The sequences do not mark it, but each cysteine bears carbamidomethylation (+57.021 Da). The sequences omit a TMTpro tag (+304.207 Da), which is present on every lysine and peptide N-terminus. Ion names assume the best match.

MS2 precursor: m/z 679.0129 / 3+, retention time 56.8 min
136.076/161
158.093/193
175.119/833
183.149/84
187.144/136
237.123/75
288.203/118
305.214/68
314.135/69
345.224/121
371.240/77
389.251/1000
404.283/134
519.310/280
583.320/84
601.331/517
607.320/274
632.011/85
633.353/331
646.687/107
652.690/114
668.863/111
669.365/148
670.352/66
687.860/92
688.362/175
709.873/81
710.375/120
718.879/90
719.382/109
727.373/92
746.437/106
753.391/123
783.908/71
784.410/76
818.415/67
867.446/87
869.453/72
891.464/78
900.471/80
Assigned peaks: imm Y = 136.076; y1-NH3 = 158.093; y1 = 175.119; y2 = 288.203; tag ion = 305.214; int PDT = 314.135; y3-H2O = 371.240; y3 = 389.251; b1 = 404.283; b2 = 519.310; y5-H2O = 583.320; y5 = 601.331; b3 = 633.353; b9-H3PO4 2+ = 668.863; b9-H3PO4 2+ isotope = 669.365; y6-H3PO4 = 670.352; y12-H3PO4 2+ = 709.873; y12-H3PO4 2+ isotope = 710.375; b4 = 746.437
Candidates, best first:
* VDNLTYRTS[Phospho]PDTLR 70%
* VDNLTYRT[Phospho]SPDTLR 20%
* VDNLT[Phospho]YRTSPDTLR 10%
From protein: Serine/arginine-rich splicing factor 2 (Srsf2, Q62093)
Residues: 18-31
Organism: Mus musculus
Precursor neutral mass: 2034.017 Da

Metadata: organism=Mus musculus. Sample conditions: run type: fraction series; material: leukemia cells from xenograft; health: CRLF2-rearranged Ph-like B-cell acute lymphoblastic leukemia; treatment: ruxolitinib in vivo; extract: TiO2 phosphopeptide enrichment; mixed channels: ruxolitinib 0, 3, 7, 28, 56 days in two xenograft models; fraction: 6. Proteolysis was carried out with trypsin. These are HCD spectra acquired on Q Exactive HF.